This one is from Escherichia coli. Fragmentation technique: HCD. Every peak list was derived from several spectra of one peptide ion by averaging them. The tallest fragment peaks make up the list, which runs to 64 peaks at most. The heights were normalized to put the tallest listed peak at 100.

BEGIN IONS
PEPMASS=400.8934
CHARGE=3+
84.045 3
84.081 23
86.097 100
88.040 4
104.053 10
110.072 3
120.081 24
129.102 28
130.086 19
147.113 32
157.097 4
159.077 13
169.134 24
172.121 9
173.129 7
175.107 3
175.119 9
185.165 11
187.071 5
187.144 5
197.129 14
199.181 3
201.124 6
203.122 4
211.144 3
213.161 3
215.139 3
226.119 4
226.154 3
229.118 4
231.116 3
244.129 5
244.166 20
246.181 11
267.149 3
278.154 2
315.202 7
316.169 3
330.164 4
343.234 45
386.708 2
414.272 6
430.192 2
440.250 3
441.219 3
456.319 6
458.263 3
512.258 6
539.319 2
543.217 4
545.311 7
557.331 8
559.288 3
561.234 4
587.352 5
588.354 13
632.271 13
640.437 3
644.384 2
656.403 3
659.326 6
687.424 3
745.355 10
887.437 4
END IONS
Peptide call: DADKMALIPVK
Conf.: 0.99
Chemical formula: C53H93N13O16S; Order not fixed by the main ion series: D1-A2, D3-K4
Fragment ions: 84.081 K-17 immonium, 86.097 L/I immonium, 88.040 a1, 104.053 M immonium, 129.102 y1-18, 130.086 y1-17, 147.113 y1, 159.077 a2, 169.134 int. PV-28, 172.121 y3(2+), 187.071 b2, 197.129 int. PV, 211.144 int. IP, 244.129 int. DK, 246.181 y2, 316.169 int. MAL, 343.234 y3, 430.192 b4, 456.319 y4, 561.234 b5, 632.271 b6, 640.437 y6, 745.355 b7